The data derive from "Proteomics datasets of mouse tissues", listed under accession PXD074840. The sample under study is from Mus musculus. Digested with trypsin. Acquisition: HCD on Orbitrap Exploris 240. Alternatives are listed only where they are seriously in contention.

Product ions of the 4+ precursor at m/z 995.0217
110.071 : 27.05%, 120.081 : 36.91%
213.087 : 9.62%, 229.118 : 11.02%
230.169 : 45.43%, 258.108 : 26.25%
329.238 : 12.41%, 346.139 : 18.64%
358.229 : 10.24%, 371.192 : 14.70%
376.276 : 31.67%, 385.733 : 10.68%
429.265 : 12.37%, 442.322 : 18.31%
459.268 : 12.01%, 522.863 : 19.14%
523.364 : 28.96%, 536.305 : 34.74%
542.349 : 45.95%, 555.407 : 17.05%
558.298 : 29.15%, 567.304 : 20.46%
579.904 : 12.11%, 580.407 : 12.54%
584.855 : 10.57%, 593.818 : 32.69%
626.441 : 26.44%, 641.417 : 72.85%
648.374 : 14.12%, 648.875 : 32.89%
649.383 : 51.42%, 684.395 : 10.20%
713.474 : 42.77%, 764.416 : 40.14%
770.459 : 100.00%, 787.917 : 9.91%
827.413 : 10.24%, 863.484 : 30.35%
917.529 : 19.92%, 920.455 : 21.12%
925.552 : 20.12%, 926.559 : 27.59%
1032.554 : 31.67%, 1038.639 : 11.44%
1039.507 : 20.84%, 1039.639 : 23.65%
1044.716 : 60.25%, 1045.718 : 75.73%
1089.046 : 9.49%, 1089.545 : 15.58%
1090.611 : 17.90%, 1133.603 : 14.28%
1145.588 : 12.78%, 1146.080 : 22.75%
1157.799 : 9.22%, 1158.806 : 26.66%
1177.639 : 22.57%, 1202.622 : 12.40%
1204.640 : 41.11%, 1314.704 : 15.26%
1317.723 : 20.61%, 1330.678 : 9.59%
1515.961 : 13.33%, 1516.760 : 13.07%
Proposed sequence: [TMT6plex]-QALVEFDTAIQEILVTHWHSDHSGGIVDIC[Carbamidomethyl]K[TMT6plex]
Reliability: very strong
Alternative assignments: none found
PTMs: a TMT 6/10/11-plex tag on the N-terminus, carbamidomethylation on C30 and a TMT 6/10/11-plex tag on K31
Molecular formula: C172[13C]8H280N44[15N]2O53S
Precursor mass error: +0.5 ppm
Share of listed intensity explained: 54%
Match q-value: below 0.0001
Precursor neutral mass: 3976.058 Da
Residues whose order the peaks leave open: Q11-I13, T16-H17, S20-D21, G24-I26, D28-I29
Marked peaks: 110.071 (imm(H)); 120.081 (imm(F)); 229.118 (internal VE); 230.169 (intact tag); 258.108 (internal QE); 358.229 (b1); 371.192 (internal IQE); 376.276 (y1); 429.265 (b2); 536.305 (y2); 542.349 (b3); 641.417 (b4); 764.416 (y4); 770.459 (b5); 827.413 (y13^2); 863.484 (y5); 917.529 (b6); 920.455 (y14^2); 1032.554 (b7); 1039.507 (y16^2); 1089.046 (y17^2); 1089.545 (y17^2+i); 1090.611 (y8); 1133.603 (b8); 1145.588 (y18^2); 1146.080 (y18^2+i); 1177.639 (y9); 1204.640 (b9); 1314.704 (y10); 1317.723 (b10); 1330.678 (y21^2); 1516.760 (y12)
Probably co-isolated: [TMT6plex]-VLLASPDLQEAVEEVLPTLK[TMT6plex]K[TMT6plex], 3+, precursor 993.94. Ions: 442.322 (b2); 555.407 (b3); 626.441 (b4); 713.474 (b5); 925.552 (b7); 1038.639 (b8); 1044.716 (y5); 1157.799 (y6)